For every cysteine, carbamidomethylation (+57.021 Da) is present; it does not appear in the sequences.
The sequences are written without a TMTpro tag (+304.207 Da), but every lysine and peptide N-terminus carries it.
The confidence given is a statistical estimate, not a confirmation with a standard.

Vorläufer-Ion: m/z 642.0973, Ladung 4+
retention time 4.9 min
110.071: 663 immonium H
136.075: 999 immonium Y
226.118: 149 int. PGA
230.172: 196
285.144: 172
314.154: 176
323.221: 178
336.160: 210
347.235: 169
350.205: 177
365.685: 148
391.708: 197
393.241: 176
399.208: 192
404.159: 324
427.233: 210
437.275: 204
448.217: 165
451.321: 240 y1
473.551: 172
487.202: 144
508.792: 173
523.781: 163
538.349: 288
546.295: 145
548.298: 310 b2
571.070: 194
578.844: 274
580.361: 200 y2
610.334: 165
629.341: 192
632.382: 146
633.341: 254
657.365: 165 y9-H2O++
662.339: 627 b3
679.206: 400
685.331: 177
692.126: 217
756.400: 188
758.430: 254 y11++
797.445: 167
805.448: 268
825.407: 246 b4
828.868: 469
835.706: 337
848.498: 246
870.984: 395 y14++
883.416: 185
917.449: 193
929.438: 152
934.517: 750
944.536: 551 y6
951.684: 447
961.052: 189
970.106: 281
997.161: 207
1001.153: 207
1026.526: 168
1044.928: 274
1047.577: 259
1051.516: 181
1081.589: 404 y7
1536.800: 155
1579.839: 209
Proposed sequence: DQNYPGAIAIHHPN(-nh3)VAEK [very low]
Neutral mass: 2564.360 Da

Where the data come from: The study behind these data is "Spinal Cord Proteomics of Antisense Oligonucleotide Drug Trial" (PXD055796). The material is from Homo sapiens. Digested with trypsin. Acquired on Orbitrap Astral with HCD.